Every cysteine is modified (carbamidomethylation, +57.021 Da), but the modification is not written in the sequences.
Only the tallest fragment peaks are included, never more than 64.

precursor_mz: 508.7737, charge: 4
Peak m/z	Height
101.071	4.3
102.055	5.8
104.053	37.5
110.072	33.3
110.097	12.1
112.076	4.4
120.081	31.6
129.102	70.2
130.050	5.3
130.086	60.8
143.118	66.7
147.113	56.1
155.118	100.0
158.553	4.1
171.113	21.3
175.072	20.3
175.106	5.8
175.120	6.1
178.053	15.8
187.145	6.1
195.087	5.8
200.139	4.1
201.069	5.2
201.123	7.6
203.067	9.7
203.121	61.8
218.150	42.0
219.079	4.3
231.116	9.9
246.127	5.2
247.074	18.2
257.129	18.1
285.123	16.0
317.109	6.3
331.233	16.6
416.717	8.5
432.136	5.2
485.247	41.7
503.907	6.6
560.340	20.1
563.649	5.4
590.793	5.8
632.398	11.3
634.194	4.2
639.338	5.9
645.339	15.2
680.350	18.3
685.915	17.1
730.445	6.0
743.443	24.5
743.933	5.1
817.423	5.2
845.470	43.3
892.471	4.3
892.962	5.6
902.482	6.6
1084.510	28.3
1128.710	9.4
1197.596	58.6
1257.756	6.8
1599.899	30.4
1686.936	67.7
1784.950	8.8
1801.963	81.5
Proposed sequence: VMDSNDLEKERGITILAK
How sure: 99%
Modified residues: none
Molecular formula: C86H150N24O30S
Precursor error: -0.7 ppm
Source protein: Large ribosomal subunit assembly factor BipA (bipA, P0A3B3)
Location: 42-59
Neutral mass: 2031.066 Da
Residues whose order the peaks leave open: V1-M2, D6-L7, K9-I15
Fragment assignments:
m/z 102.055: immonium E
m/z 104.053: immonium M
m/z 129.102: y1-18
m/z 130.086: y1-17
m/z 143.118: GI-28 internal
m/z 147.113: y1
m/z 171.113: GI internal
m/z 175.072: DS-28 internal
m/z 200.139: y2-18
m/z 201.123: y2-17
m/z 203.067: DS internal
m/z 203.121: a2
m/z 218.150: y2
m/z 219.079: MD-28 internal
m/z 231.116: b2
m/z 247.074: MD internal
m/z 317.109: DSN internal
m/z 331.233: y3
m/z 432.136: DSND internal
m/z 743.443: y13^2+
m/z 1128.710: y10
m/z 1257.756: y11
m/z 1599.899: y14
m/z 1686.936: y15
m/z 1784.950: y16-17
m/z 1801.963: y16

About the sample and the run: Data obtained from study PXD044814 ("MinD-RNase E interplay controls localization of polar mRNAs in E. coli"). Sampled organism(s): Escherichia coli. The sample: strain: chi1488 (minicell-producing); material: minicells (cell poles); extract: anti-GFP pull-down of MS2-GFP-bound RNA, on-bead tryptic digest. Peptides were generated by digestion with trypsin. These spectra were measured on Q Exactive Plus. Charge deconvolution was applied to those fragments whose charge was readable.